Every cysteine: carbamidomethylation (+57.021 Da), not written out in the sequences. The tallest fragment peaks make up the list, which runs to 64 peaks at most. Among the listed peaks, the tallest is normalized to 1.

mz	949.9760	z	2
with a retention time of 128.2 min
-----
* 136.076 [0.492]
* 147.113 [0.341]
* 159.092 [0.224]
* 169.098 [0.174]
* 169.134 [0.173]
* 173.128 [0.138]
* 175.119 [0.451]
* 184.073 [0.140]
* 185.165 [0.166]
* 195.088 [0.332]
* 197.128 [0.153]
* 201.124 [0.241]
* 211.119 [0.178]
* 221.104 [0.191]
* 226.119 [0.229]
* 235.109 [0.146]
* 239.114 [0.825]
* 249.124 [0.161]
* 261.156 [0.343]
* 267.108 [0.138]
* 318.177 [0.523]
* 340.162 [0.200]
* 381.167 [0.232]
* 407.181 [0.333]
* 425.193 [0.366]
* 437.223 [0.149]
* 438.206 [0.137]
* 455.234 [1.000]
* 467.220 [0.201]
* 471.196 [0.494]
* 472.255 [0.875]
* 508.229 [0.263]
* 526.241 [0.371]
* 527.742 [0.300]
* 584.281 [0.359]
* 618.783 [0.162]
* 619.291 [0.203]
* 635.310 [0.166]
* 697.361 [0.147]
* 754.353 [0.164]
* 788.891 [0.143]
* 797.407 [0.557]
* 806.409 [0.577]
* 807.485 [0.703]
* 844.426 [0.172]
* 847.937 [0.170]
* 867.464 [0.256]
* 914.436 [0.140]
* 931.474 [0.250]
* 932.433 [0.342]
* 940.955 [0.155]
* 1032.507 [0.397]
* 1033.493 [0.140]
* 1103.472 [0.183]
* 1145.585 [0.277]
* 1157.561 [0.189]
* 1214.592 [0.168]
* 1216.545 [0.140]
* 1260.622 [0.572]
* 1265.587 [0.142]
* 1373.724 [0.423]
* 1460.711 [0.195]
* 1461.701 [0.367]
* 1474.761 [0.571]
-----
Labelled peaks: 147.11: y1, 261.16: y2, 318.18: y3, 455.23: y4, 584.28: y5, 697.36: y6, 844.43: y7, 1032.51: y9, 1145.59: y10, 1260.62: y11, 1373.72: y12, 1474.76: y13, 806.41: y14²⁺, 425.19: b3, 526.24: b4, 754.35: b6, 437.22: y4-H2O, 438.21: y4-NH3, 797.41: y14-H2O²⁺, 847.94: y15-H2O²⁺, 407.18: b3-H2O, 508.23: b4-H2O, 940.96: precursor-H2O²⁺, 173.13: int LS-CO, 195.09: int HG, 201.12: int LS, 211.12: int TH-CO, 221.10: int TH-H2O, 239.11: int TH, 249.12: int TF, 267.11: int EH, 340.16: int THT, 159.09: W immonium
Possible sequences: {"WTHTIDLSTFLEHGNK": "99%"}
Modified residues: none
Calculated monoisotopic mass: 1897.9323 Da
Cleavages seen: 13 of 15
Protein: Ig-like domain-containing protein (wrk-1, Q5WRR1)
Location: 381-396
Measured neutral mass: 1897.937 Da
Order not fixed by the main ion series: W1-T2, S8-T9

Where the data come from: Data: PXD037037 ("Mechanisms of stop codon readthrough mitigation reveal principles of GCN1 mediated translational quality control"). Organisms in this study: Caenorhabditis elegans and Homo sapiens. Digested with trypsin. MS/MS on Q Exactive HF, fragmentation by HCD.